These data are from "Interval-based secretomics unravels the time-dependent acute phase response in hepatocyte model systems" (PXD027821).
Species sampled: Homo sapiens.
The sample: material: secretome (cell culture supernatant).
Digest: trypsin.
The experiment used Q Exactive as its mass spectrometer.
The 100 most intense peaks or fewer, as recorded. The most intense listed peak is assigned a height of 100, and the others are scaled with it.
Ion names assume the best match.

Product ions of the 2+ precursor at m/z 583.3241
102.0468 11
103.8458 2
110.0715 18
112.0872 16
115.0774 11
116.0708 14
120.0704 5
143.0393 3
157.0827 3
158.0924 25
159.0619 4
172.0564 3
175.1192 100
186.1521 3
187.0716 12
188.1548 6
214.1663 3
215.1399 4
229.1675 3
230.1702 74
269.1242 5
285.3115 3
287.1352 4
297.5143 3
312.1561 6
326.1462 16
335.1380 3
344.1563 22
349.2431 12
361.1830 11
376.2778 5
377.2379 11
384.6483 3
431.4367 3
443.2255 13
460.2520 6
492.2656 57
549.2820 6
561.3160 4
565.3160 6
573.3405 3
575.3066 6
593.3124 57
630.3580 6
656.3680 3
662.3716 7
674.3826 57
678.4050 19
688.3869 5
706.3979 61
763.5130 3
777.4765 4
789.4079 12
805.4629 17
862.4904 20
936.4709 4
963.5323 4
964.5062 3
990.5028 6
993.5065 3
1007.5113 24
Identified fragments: 175.12 y1, 230.17 cleaved tag, 706.40 b4, 492.27 b2, 593.31 b3, 674.38 y6, 158.09 y1-NH3, 344.16 y3-NH3, 862.49 b6, 678.41 a4, 805.46 b5, 112.09 imm R-NH3, 443.23 y4-NH3, 349.24 a1, 789.41 y7, 187.07 GE internal, 377.24 b1, 361.18 y3, 565.32 a3, 460.25 y4, 575.31 b3-H2O, 688.39 b4-H2O, 215.14 TL internal, 287.14 y2-NH3, 656.37 y6-H2O, 573.34 y5
Putative peptide: (+229.16)-FDTLVGER
ID confidence: 99%
Other contenders: none found
Modified residues: a TMT 6/10/11-plex tag on the N-terminus
Molecular formula: C49[13C]4H85N12[15N]O16
Precursor mass error: -0.5 ppm
Share of listed intensity explained: 75%
Backbone bonds with an ion: 7 of 7
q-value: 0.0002
Neutral mass: 1164.634 Da
Residues the ladder does not order: none